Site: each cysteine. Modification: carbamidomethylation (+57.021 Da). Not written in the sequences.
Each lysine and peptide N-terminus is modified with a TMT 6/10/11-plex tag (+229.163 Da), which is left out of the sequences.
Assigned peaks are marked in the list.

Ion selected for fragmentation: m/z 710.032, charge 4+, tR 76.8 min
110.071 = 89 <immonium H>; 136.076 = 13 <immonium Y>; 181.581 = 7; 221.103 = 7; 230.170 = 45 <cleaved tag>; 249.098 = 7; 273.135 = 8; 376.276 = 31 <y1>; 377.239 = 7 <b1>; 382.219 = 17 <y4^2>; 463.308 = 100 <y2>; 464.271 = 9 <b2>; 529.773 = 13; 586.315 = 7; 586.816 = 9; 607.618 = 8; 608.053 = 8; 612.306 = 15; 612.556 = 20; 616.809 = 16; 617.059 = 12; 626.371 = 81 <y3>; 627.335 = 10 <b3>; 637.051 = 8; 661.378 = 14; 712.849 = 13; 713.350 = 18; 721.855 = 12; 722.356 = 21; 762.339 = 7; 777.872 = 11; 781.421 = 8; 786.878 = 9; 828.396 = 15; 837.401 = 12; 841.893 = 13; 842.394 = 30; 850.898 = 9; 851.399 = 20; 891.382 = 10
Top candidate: FSYHS[+79.9663]RS[+79.9663]IS[+79.9663]S[+79.9663]DEEHYSK (fair)

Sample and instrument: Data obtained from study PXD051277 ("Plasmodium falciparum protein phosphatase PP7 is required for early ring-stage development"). This sample is of Plasmodium falciparum 3D7 origin. Sample conditions: strain: 3D7 DiCre PP7-HA:loxP; material: schizonts (saponin-lysed parasite pellet); medium: RPMI 1640 with Albumax II in human erythrocytes; extract: SMOAC phosphopeptide enrichment, basic reversed-phase fractionation; tmt channels: vehicle (DMSO) vs rapamycin-induced PP7 disruption, 5 each; fraction: fraction 4. Peptides were generated by digestion with trypsin. MS/MS on Orbitrap Eclipse, fragmentation by HCD.